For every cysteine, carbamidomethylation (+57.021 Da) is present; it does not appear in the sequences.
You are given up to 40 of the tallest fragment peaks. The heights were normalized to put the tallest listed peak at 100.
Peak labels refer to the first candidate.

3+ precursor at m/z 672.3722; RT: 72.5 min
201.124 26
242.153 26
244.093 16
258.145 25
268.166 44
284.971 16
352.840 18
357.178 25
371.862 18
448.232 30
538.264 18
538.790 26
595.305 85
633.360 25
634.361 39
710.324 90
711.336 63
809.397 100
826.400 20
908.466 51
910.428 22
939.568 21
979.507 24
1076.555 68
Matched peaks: 244.09 = int(QD), 258.15 = int(TGV), 268.17 = int(VPA), 357.18 = int(LQD), 448.23 = y4, 538.79 = y10²⁺, 595.31 = y5, 710.32 = y6, 809.40 = y7, 908.47 = y8, 939.57 = b9, 979.51 = y9, 1076.56 = y10
Best hit: VILQDLTGVPAVVDFAAMR
Confidence: 90%
Competing matches: none in contention
Calculated monoisotopic mass: 2014.0921 Da
Error: +1.3 ppm
Matched intensity: 68%
Cleavages seen: 7 of 18
Stretches of unproven order: V1-V9, A16-R19

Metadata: The sample material stems from Galleria mellonella. Sample details: material: saliva; time: larva; medium: beeswax. Protease used: trypsin. The mass spectrometer was Q Exactive HF.